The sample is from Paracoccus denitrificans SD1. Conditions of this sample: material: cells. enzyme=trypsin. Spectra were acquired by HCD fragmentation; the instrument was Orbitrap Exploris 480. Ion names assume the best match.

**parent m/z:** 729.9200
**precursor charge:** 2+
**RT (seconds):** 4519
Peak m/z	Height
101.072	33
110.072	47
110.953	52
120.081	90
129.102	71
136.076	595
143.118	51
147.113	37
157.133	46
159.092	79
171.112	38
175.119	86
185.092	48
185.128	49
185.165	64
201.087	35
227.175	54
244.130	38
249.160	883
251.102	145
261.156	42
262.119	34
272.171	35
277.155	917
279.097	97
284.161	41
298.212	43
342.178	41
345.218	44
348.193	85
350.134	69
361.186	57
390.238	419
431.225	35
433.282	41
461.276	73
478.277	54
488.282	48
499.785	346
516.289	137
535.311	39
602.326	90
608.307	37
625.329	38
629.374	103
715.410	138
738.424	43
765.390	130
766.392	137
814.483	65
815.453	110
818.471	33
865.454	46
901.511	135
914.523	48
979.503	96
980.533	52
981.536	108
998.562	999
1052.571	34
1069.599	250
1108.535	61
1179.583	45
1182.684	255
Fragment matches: 147.113 y1 +K; 261.156 y2 +N; 488.282 y4 +NL; 602.326 y5 +N; 715.410 y6 +L; 814.483 y7 +V; 901.511 y8 +S; 998.562 y9 +P; 499.785 y9^2+; 1069.599 y10 +A; 1182.684 y11 +L; 277.155 b2 +YI; 390.238 b3 +L; 461.276 b4 +A; 129.102 y1-18; 244.130 y2-17; 981.536 y9-17; 1052.571 y10-17; 249.160 a2; 433.282 a4; 157.133 int(LA-28); 185.092 int(PS); 185.128 int(LA); 227.175 int(IL); 284.161 int(PSV); 298.212 int(ILA); 342.178 int(LNN); 625.329 int(PSVLNN); 136.076 immonium Y
Proposed sequence: YILAPSVLNNLNK
Confidence in the match: secure
Theoretical neutral mass: 1457.8242 Da
Intensity explained: 72%
Bond coverage: 10 of 12
Organism: Paracoccus denitrificans
Precursor neutral mass: 1457.825 Da